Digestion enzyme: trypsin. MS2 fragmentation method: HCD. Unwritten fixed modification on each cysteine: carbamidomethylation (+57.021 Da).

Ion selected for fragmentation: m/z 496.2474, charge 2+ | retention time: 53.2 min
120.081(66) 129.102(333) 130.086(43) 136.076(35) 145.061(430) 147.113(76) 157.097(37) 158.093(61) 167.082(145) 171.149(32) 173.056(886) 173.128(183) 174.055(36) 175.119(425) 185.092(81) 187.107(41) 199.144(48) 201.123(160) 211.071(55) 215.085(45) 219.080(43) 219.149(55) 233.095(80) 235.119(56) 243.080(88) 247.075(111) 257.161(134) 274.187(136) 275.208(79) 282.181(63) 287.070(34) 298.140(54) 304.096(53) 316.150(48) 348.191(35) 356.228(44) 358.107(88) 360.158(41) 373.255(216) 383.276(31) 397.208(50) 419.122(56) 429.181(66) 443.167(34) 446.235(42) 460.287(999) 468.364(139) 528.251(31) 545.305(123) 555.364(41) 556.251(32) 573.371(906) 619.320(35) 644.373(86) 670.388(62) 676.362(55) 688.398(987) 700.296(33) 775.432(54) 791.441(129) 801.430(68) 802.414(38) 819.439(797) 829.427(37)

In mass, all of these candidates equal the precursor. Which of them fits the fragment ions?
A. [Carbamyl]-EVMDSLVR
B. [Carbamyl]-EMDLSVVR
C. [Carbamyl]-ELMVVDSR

B, namely [Carbamyl]-EMDLSVVR. b and y ions with a match: 4 for A, 10 for B and 3 for C.

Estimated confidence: 0.99
Peak labels: y4+ at 460.287 | y6+ at 688.398 | y5+ at 573.371 | b1+ at 173.056 | y7+ at 819.439 | a1+ at 145.061 | y1+ at 175.119 | y3+ at 373.255 | int(LS-CO) at 173.128 | int(LS) at 201.123 | y2+ at 274.187 | y2-NH3+ at 257.161 | int(MD) at 247.075 | y7-H2O+ at 801.430 | y6-H2O+ at 670.388 | y1-NH3+ at 158.093 | b3+ at 419.122 | int(DLS-H2O) at 298.140 | b2+ at 304.096 | int(DLS) at 316.150 | int(VV) at 199.144 | y3-NH3+ at 356.228 | int(MD-CO) at 219.080 | y5-H2O+ at 555.364 | int(MDL) at 360.158 | int(SV) at 187.107 | y7-NH3+ at 802.414 | b6-H2O+ at 700.296 | int(VV-CO) at 171.149